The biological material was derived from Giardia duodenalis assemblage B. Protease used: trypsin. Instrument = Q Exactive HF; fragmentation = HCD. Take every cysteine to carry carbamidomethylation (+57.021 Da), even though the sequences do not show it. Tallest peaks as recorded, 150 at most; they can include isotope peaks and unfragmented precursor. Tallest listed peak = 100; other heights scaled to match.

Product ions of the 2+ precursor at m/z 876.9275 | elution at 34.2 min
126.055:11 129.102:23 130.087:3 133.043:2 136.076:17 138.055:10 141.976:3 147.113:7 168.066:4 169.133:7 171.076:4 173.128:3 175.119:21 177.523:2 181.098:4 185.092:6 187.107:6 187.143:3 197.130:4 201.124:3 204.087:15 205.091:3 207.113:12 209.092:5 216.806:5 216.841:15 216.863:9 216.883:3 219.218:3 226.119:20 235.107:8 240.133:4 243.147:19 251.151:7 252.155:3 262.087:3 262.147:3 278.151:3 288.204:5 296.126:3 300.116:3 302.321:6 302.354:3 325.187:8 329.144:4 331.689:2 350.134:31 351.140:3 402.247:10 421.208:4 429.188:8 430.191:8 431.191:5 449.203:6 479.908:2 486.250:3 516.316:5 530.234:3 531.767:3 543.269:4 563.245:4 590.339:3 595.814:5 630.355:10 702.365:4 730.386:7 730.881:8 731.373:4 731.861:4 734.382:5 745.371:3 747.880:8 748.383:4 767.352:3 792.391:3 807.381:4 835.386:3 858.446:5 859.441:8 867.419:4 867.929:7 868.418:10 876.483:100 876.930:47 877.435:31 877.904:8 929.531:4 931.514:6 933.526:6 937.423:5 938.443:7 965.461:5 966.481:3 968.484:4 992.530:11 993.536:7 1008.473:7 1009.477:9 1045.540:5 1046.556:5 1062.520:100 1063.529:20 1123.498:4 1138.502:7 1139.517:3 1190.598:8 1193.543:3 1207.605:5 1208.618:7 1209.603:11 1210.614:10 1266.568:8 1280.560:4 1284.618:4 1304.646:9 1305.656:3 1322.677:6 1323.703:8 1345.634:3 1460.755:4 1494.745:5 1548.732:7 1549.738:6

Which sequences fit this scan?
1) SFDVNKPGYDIDNIR, confident

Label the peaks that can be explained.
Y immonium 136.08
y1 175.12
a2 207.11
b2 235.11
y2 288.20
int DVN 329.14
b3 350.13
b3 iso1 351.14
y3 402.25
a4 421.21
b4 449.20
y9++ 531.77
b5 563.25
y10++ 595.81
y5 630.36
y12++ 702.37
y6 745.37
precursor-H2O++ 867.93
precursor-NH3++ 868.42
precursor++ 876.93
precursor++ iso1 877.44
y8 965.46
b9 1008.47
y9 1062.52
y9 iso1 1063.53
b10 1123.50
y10 1190.60
y11 1304.65
y11 iso1 1305.66

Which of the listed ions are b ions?
b2, b3, b4, b5, b9 and b10.

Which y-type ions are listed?
y1, y2, y3, y5, y6, y8, y9, y10, y11 and y12.